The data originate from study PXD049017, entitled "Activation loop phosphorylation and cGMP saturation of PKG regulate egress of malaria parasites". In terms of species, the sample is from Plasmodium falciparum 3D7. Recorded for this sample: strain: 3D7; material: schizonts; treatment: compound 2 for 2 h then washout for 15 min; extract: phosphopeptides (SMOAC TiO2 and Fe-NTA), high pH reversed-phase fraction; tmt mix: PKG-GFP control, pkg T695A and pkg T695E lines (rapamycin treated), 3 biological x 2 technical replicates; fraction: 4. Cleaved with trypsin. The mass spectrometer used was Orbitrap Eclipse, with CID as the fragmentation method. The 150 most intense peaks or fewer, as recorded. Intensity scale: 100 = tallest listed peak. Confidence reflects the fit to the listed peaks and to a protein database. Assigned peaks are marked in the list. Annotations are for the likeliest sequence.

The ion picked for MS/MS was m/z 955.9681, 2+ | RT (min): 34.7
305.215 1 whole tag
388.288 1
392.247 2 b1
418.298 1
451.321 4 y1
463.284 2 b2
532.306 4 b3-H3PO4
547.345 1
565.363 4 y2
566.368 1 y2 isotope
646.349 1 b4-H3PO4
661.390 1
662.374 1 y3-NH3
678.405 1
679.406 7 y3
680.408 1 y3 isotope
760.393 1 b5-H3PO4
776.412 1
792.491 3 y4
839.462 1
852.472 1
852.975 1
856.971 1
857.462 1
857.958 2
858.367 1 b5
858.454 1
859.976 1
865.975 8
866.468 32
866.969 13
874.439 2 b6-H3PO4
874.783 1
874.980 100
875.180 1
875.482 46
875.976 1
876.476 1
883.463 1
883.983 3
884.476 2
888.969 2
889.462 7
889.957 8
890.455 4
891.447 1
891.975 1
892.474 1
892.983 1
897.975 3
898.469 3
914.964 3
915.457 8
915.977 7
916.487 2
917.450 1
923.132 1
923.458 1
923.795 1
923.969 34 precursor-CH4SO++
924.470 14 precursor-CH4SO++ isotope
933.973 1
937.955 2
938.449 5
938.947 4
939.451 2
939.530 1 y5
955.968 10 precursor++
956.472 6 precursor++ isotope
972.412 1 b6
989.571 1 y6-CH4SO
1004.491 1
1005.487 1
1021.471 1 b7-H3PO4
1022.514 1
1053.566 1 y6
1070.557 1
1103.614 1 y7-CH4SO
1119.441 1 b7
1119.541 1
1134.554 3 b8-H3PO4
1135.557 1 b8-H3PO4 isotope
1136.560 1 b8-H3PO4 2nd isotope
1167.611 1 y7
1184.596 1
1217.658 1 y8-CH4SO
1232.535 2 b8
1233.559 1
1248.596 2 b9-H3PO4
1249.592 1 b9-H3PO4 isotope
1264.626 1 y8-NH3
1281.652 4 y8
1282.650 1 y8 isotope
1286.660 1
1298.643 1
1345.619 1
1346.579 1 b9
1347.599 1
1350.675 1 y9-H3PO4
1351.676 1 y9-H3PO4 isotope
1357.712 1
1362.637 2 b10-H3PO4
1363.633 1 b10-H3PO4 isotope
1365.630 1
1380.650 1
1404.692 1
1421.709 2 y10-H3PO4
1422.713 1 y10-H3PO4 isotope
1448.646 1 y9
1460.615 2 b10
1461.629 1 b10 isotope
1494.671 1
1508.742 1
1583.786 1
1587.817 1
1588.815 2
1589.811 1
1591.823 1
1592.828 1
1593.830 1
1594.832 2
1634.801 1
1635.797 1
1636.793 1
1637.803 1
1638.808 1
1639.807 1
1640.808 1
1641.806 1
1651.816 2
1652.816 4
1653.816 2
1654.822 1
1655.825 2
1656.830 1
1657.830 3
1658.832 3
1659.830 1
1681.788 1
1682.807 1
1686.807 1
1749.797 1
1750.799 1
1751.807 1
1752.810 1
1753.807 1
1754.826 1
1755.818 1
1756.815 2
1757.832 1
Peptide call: (tmtpro)-SAS(ph)NNNM(ox)INNK(tmtpro) [high]
Mods: a TMTpro tag on the N-terminus, phosphorylation on S3, oxidation on M7 and a TMTpro tag on K11
Elemental formula: C62[13C]14H130N19[15N]4O29PS
Calculated mass: 1909.9214 Da
Explained intensity: 28%
Source protein: Transcriptional coactivator ADA2 (PF3D7_1014600, Q8IJP9)
Observed mass: 1909.922 Da
Order not fixed by the main ion series: none